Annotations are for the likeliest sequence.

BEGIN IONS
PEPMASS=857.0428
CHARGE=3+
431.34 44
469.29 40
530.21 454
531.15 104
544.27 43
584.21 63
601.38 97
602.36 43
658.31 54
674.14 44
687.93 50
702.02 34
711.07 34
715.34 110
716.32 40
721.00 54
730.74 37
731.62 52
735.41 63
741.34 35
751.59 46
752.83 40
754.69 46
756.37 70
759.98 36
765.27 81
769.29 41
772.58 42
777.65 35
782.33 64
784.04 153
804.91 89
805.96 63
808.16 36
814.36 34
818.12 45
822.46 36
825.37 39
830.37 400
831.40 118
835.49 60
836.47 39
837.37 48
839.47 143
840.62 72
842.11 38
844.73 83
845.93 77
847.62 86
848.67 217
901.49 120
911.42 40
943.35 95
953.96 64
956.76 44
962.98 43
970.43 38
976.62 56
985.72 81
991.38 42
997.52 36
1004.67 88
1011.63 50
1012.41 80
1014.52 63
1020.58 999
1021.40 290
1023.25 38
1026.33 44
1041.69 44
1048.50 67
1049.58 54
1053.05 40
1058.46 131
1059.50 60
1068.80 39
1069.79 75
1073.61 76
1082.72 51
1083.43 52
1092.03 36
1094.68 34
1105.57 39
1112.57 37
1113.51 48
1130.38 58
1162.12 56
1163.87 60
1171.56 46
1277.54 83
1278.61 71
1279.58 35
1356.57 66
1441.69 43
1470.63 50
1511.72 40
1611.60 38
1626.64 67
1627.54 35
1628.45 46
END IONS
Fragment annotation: 530.21 [y4], 601.38 [y5], 830.37 [y7], 943.35 [y8], 1058.46 [y9], 544.27 [b5], 658.31 [b6], 901.49 [b9], 1048.50 [b10], 1277.54 [b12], 1511.72 [b14], 756.37 [b14^2], 1626.64 [b15], 1020.58 [b19^2], 1004.67 [y18-H2O^2], 804.91 [b15-H2O^2], 715.34 [y6 or b7], 531.15 [y4 13C], 602.36 [y5 13C], 831.40 [y7 13C], 1049.58 [b10 13C], 1059.50 [y9 13C], 1278.61 [b12 13C], 1627.54 [b15 13C]
Possible sequences:
1. VMAEINGGEFNDYADIDNAPEER (confidence 99%)
Calculated mass: 2568.1075 Da; Explained intensity: 44%; Bonds covered: 10 of 22; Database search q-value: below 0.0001

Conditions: The study covers Bathymodiolus thermophilus and Bathymodiolus azoricus. Conditions of this sample: material: gill tissue. Digestion protease: trypsin. Fragments were measured at unit resolution, so match them within 0.5 m/z.